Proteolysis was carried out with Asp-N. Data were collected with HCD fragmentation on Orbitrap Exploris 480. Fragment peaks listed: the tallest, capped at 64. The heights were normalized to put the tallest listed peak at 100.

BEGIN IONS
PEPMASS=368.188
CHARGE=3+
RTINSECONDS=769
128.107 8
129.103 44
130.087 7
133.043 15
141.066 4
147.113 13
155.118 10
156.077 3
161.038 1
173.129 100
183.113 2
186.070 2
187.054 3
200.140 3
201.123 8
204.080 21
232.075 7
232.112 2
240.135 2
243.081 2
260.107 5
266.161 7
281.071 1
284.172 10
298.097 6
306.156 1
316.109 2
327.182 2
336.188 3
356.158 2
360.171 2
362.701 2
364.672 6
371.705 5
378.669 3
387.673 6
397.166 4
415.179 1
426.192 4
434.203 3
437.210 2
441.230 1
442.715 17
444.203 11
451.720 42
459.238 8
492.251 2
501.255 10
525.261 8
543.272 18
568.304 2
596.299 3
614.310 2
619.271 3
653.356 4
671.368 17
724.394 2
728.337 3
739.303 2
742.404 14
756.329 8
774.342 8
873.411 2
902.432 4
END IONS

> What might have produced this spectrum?
#1 TVC[+57.0215]AKVC[+57.0215]HK (prob. 99%)

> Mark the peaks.
a2 at 173.13, y1-H2O at 129.10, y7++ at 451.72, internal C[+57.0215]A-CO at 204.08, y4 at 543.27, y5 at 671.37, imm C(cam) at 133.04, y6 at 742.40, y1 at 147.11, y3 at 444.20, y8++ at 501.26, y2 at 284.17, b2 at 201.12, y4-H2O at 525.26, internal VC[+57.0215]AK at 459.24, y1-NH3 at 130.09, y2-H2O at 266.16, internal C[+57.0215]A at 232.08, internal C[+57.0215]H at 298.10, y6++ at 371.71, internal VC[+57.0215] at 260.11, y7 at 902.43, y3-H2O at 426.19, internal VC[+57.0215]H at 397.17, internal AK at 200.14, y5++ at 336.19, internal C[+57.0215]AK at 360.17, b2-H2O at 183.11, internal VC[+57.0215]-CO at 232.11

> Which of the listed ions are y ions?
y1, y2, y3, y4, y5, y6, y7 and y8.

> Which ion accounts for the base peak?
m/z 173.129: a2, the first 2 residues (TV), charge 1+, minus CO.

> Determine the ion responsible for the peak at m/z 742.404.
The peak at m/z 742.404 belongs to y6, i.e. the last 6 residues (AKVCHK), charge 1+.